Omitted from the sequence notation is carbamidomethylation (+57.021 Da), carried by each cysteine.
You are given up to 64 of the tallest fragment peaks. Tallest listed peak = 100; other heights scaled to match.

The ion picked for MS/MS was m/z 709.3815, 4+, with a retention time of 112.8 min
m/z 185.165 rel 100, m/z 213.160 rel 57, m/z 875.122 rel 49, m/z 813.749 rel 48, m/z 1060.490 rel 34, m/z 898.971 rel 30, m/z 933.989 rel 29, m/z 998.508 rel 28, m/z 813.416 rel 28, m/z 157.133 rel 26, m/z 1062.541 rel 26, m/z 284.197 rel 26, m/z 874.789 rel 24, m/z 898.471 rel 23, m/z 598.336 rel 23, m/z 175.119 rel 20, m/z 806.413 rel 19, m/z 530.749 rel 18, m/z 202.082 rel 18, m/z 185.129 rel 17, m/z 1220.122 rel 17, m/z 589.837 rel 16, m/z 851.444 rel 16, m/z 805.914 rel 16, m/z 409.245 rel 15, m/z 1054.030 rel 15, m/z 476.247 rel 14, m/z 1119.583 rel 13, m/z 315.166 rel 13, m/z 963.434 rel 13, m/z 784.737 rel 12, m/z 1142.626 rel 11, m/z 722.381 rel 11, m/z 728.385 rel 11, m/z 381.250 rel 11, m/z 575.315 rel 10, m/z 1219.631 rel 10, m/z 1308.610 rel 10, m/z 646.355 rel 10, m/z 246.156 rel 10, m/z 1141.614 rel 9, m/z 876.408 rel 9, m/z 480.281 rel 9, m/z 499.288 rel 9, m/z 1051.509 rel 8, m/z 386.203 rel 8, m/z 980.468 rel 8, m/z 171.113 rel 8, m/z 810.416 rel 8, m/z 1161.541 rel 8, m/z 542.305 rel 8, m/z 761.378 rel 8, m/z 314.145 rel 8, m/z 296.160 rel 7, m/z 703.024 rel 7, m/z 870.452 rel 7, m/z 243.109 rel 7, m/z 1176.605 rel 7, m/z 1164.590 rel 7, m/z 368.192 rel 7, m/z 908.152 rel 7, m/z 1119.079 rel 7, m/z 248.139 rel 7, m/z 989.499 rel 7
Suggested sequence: IVAISNLQEAGKTSEDVLRPDLFYR (prob. 0.99)
Modifications: none | Chemical formula: C126H204N34O40 | Calculated mass: 2833.4974 Da | Explained intensity: 63% | Cleavages seen: 12 of 24 | Measured neutral mass: 2833.497 Da | Order not shown by the fragments: I1-V2, S5-L7, G11-K12, T13-D16, V17-R19, P20-D21, L22-Y24
Assigned peaks: y1 175.119 | y4 598.336 | y6 810.416 | y9^2+ 589.837 | y13^2+ 805.914 | y15^2+ 898.471 | y16^2+ 933.989 | y17^2+ 998.508 | y18^2+ 1062.541 | y21^3+ 813.416 | y23^3+ 874.789 | b2 213.160 | b3 284.197 | y17-H2O^2+ 989.499 | y18-NH3^2+ 1054.030 | a2 185.165 | int. AI-CO 157.133 | int. VA 171.113 | int. AI 185.129 | int. SN 202.082 | int. ISN 315.166 | int. AISN 386.203 | y13^2+ iso1 806.413 | y21^3+ iso1 813.749 | y23^3+ iso1 875.122 | y15^2+ iso1 898.971

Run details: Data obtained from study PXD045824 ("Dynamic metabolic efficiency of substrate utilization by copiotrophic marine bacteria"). Species listed for the study: Alteromonas macleodii and Ruegeria pomeroyi DSS-3. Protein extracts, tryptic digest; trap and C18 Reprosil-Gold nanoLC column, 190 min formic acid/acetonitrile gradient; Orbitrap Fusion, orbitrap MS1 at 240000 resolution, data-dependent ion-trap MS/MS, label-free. Experimental condition: strain: DSS-3; material: cells; medium: glucose + acetate. enzyme=trypsin. Instrument = Orbitrap Fusion.